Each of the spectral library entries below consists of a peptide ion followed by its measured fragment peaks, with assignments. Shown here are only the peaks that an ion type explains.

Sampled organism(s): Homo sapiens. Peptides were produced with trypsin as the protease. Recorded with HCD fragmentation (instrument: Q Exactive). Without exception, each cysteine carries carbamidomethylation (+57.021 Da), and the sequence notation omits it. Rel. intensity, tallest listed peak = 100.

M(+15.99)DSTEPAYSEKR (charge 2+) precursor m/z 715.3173
850.44   100 "y7" / 263.07   27 "b2" / 1080.53   19 "y9" /
979.48   16 "y8" / 1167.56   14 "y10" / 433.14   10 "b4-H2O" /
303.21   9 "y2" / 519.29   9 "y4" / 350.10   8 "b3" /
682.35   7 "y5" / 175.12   7 "y1" / 425.72   6 "y7^2+" /
199.07   6 "b2-CH4SO" / 1282.59   5 "y11" / 562.18   5 "b5-H2O" /
753.39   4 "y6" / 584.28   4 "y10^2+" / 833.42   3 "y7-NH3" /
580.19   3 "b5" / 481.24   3 "y8-H2O^2+" / 332.09   3 "b3-H2O" /
286.10   3 "b3-CH4SO" / 961.47   2 "y8-H2O" / 832.43   2 "y7-H2O" /
245.06   2 "b2-H2O"
Chance of being right: 0.99

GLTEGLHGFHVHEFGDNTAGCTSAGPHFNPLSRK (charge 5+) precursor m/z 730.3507
814.90   100 "y15^2+" / 706.37   50 "y13^2+" / 655.85   41 "y12^2+" /
129.10   37 "y1-H2O" / 924.42   36 "b17^2+" / 965.94   30 "b18-H2O^2+" /
143.12   23 "a2" / 867.40   22 "b16^2+" / 786.39   21 "y14^2+" /
850.42   21 "y16^2+" / 576.82   19 "y10^2+" / 612.33   17 "y11^2+" /
861.49   12 "y7" / 600.38   12 "y5" / 244.17   11 "a3" /
714.43   10 "y6" / 110.07   10 "immonium H" / 133.04   9 "immonium C(cam)" /
1152.63   9 "y10" / 650.30   9 "b18^3+" / 806.40   8 "y15-H2O^2+ 13C" /
1038.98   8 "b20^2+" / 548.31   8 "y9^2+" / 171.11   8 "b2" /
1095.60   7 "y9" / 805.89   7 "y15-H2O^2+" / 708.36   7 "b7" /
1001.46   6 "b19-H2O^2+" / 1010.47   5 "b19^2+" / 1148.58   5 "b11" /
697.36   5 "y13-H2O^2+" / 781.38   5 "b14^2+" / 616.62   5 "b17^3+" /
272.16   4 "b3" / 218.06   4 "internal GC"
Chance of being right: 0.99

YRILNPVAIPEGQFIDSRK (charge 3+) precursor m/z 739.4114
1176.60   100 "y10" / 927.54   73 "b8" / 660.38   52 "b5" /
588.80   38 "y10^2+" / 1040.62   37 "b9" / 379.22   30 "b6^2+" /
1012.63   27 "a9" / 950.50   23 "y8" / 390.25   21 "y3" /
464.27   17 "b8^2+" / 765.42   13 "y6" / 1360.72   11 "y12" /
1079.55   10 "y9" / 428.76   10 "b7^2+" / 899.55   9 "a8" /
227.10   9 "internal PE" / 856.50   8 "b7" / 618.36   8 "y5" /
330.69   7 "b5^2+" / 169.13   7 "internal PV-CO" / 505.27   7 "y4" /
1159.57   6 "y10-NH3" / 199.11   6 "internal PE-CO" / 1158.59   5 "y10-H2O" /
1289.68   5 "y11" / 412.18   5 "internal PEGQ" / 268.17   4 "internal PVA" /
645.34   4 "y11^2+" / 284.12   4 "internal PEG" / 475.75   4 "y8^2+" /
580.29   3 "y10-NH3^2+" / 129.10   3 "y1-H2O" / 893.48   3 "y7" /
197.13   3 "internal PV" / 828.51   2 "a7" / 1266.72   2 "b11" /
579.80   2 "y10-H2O^2+" / 546.34   2 "b4" / 643.35   2 "b5-NH3" /
540.28   2 "y9^2+" / 136.08   2 "immonium Y" / 559.25   2 "internal PEGQF" /
933.48   2 "y8-NH3" / 147.11   2 "y1"
Chance of being right: 0.99

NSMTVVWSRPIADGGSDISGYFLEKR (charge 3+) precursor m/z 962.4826
1128.07   100 "y20^2+ 13C" / 999.53   42 "y8" / 1127.57   42 "y20^2+" /
202.08   38 "b2" / 1035.03   36 "y19^2+ 13C" / 1177.10   34 "y21^2+" /
136.08   30 "immonium Y" / 175.12   30 "y1" / 416.16   29 "b4-H2O" /
515.23   24 "b5-H2O" / 1428.71   24 "y13" / 120.08   22 "immonium F" /
104.05   22 "immonium M" / 912.49   20 "y7" / 333.12   20 "b3" /
1112.61   19 "y9" / 303.21   19 "y2" / 434.17   18 "b4" /
174.09   18 "a2" / 1226.64   18 "y22^2+" / 1277.16   18 "y23^2+" /
1034.53   18 "y19^2+" / 315.11   12 "b3-H2O" / 1061.52   10 "b9" /
1168.60   10 "y21-NH3^2+" / 201.12   9 "internal TV" / 1119.06   7 "y20-NH3^2+" /
545.34   7 "y4" / 692.41   7 "y5" / 159.09   7 "immonium W" /
533.24   7 "b5" / 1314.68   7 "y11"
Chance of being right: 0.99

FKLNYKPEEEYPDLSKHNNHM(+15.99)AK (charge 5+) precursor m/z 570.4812
136.08   100 "immonium Y" / 129.10   95 "y1-H2O" / 704.34   60 "y12^2+" /
469.90   30 "y12^3+" / 672.34   26 "y12-CH4SO^2+" / 598.30   26 "y10^2+" /
655.82   24 "y11^2+" / 120.08   23 "immonium F" / 639.82   22 "b10^2+" /
541.76   17 "y9^2+" / 276.17   17 "b2" / 213.09   16 "internal PD" /
867.39   12 "y7" / 666.36   11 "b5" / 721.35   11 "b11^2+" /
695.83   10 "y12-NH3^2+" / 485.19   10 "internal PEEE" / 695.34   10 "y12-H2O^2+" /
566.30   9 "y10-CH4SO^2+" / 623.82   9 "y11-CH4SO^2+" / 227.10   9 "internal PE" /
434.20   9 "y7^2+" / 356.14   8 "internal PEE" / 102.06   8 "immonium E" /
399.21   7 "y10^3+" / 389.25   7 "b3" / 1028.46   7 "y17^2+ 13C" /
803.39   7 "y7-CH4SO" / 575.30   7 "b9^2+" / 730.33   6 "y6" /
199.11   6 "internal PE-CO" / 365.19   6 "y3" / 228.13   6 "internal LN" /
647.30   5 "y11-NH3^2+" / 794.45   5 "b6" / 685.64   5 "y17^3+" /
509.76   5 "y9-CH4SO^2+" / 1027.96   5 "y17^2+" / 648.25   5 "internal PEEEY" /
292.16   4 "internal YK" / 785.87   4 "y13^2+" / 216.13   4 "internal SK" /
147.11   4 "y1" / 1278.64   4 "b10"
Chance of being right: 0.99

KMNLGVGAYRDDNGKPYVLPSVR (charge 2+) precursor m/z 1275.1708
1266.66   100 "p-NH3^2+" / 1229.70   35 "y11" / 1266.16   34 "p-H2O^2+" /
1320.64   32 "b12" / 1205.61   18 "b11" / 1344.73   17 "y12" /
175.12   12 "y1" / 930.54   11 "y8" / 458.27   10 "y4" /
1619.79   6 "b15" / 1046.54   6 "b19^2+" / 571.36   5 "y5" /
1188.61   5 "b22^2+ 13C" / 441.24   4 "y4-NH3" / 2092.06   4 "b19" /
1090.58   4 "b10" / 1088.57   3 "y20^2+" / 1137.60   3 "y21-NH3^2+ 13C" /
1058.64   3 "y9" / 1459.77   3 "y13" / 1212.66   3 "y11-NH3" /
1145.60   3 "y21^2+" / 1434.69   2 "b13" / 1491.69   2 "b14" /
1188.10   2 "b22^2+" / 1032.03   2 "y19^2+" / 1442.72   2 "y13-NH3" /
1441.75   2 "y13-H2O" / 2375.20   2 "b22" / 1137.10   2 "y21-NH3^2+" /
1602.77   2 "b15-NH3" / 1889.95   2 "y17-NH3" / 643.36   2 "b6" /
670.42   2 "y6" / 989.99   2 "b18^2+" / 1978.98   2 "b18"
Chance of being right: 0.99